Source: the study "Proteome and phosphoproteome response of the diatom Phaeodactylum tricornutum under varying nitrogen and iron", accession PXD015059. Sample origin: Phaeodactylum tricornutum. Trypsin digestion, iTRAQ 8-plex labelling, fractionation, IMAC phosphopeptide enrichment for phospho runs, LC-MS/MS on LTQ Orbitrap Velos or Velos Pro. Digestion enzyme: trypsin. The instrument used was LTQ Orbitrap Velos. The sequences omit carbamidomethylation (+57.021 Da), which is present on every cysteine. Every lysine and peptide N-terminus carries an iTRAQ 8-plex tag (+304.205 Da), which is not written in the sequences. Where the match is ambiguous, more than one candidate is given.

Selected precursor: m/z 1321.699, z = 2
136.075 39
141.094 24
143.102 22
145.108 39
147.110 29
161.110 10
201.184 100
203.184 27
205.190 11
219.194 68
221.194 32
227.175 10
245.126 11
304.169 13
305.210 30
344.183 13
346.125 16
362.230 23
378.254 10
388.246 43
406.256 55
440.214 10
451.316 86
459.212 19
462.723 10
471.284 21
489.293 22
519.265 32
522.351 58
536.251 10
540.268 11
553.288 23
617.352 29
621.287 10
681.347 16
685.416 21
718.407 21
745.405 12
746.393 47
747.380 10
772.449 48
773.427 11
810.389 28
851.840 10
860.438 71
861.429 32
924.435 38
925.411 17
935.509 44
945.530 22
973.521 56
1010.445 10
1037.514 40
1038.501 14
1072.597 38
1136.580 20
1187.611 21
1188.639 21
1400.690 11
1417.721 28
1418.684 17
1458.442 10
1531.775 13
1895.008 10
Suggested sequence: TM[Oxidation]QENLVDTELIYSYAK
Estimated confidence: 99%
Elemental formula: C103[13C]14H188N26[15N]2O38S | Backbone bonds with an ion: 12 of 16 | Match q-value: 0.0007 | Organism: Phaeodactylum tricornutum | Measured neutral mass: 2641.383 Da
Marked peaks: y1+ at 451.32, y2+ at 522.35, y3+ at 685.42, y4+ at 772.45, y5+ at 935.51, b1+ at 406.26, b2+ at 553.29, b3+ at 681.35, b4+ at 810.39, b5+ at 924.44, b6+ at 1037.51, b7+ at 1136.58, b2-CH4SO+ at 489.29, b3-CH4SO+ at 617.35, b4-CH4SO+ at 746.39, b5-CH4SO+ at 860.44, b6-CH4SO+ at 973.52, b8-CH4SO+ at 1187.61, immonium Y at 136.08, whole tag at 305.21